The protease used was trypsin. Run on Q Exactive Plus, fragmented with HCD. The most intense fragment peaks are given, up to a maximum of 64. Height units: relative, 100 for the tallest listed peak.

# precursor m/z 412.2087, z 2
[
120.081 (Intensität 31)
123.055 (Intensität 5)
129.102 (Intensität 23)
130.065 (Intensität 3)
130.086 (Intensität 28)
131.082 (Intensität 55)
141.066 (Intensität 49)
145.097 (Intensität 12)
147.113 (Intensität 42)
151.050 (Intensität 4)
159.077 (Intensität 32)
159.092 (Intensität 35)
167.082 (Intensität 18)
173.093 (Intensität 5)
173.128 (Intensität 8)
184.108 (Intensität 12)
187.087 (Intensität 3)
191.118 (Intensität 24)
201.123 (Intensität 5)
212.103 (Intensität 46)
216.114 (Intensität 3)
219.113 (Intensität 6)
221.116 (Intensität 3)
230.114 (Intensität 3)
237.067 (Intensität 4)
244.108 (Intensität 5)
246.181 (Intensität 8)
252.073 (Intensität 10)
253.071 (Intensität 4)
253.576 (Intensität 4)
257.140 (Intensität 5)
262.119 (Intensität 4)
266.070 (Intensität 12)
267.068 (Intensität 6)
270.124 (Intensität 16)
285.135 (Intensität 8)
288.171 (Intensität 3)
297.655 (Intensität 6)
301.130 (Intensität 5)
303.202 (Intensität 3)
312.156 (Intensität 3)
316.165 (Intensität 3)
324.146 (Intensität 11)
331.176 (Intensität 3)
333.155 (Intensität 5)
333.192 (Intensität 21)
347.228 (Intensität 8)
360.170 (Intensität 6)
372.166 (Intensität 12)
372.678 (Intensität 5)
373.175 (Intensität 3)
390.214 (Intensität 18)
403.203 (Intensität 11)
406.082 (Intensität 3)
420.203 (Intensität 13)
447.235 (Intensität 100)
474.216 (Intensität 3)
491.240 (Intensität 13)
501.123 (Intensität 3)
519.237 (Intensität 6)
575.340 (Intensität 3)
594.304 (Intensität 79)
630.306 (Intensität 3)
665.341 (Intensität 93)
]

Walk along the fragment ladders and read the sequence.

Converting the precursor at m/z 412.2087 (2+) to neutral mass gives 822.403 Da.

From the C-terminus, the y series, with water plus one proton (19.018) as its origin:
y1 147.113: +128.095 = K
y2 333.192: +186.079 = W
y3 390.214: +57.022 = G
y4 447.235: +57.021 = G
y5 594.304: +147.069 = F
y6 665.341: +71.037 = A
The gap from the last y ion to the whole peptide (MH+) is 158.07, which corresponds to possibly A + S, or G + T

b ladder, starting at 1.007 for a proton, read from the N-terminus:
b2 159.077: +158.070 = possibly A + S, or G + T
b3 230.114: +71.037 = A

Reading, N- to C-terminus: <gap 158.070>AFGGWK (unresolved stretches are given as masses).

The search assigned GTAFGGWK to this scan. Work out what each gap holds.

158.070: GT, 158.069 by calculation
Its calculated mass is 822.402 Da, and the precursor gives 822.403.

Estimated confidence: very strong
Labelled peaks:
imm F	120.081
y_1-H2O	129.102
y_1-NH3	130.086
a_2	131.082
b_2-H2O	141.066
internal-TA-CO	145.097
y_1	147.113
b_2	159.077
imm W	159.092
internal-TA	173.093
internal-AF-CO	191.118
b_3-H2O	212.103
internal-GW-CO	216.114
internal-AF	219.113
b_3	230.114
internal-GW	244.108
internal-FGG	262.119
y_5^2+	297.655
internal-GGW	301.130
y_2-NH3	316.165
internal-AFGG	333.155
y_2	333.192
y_3	390.214
precursor-H2O^2+	403.203
y_4	447.235
y_5	594.304
y_6	665.341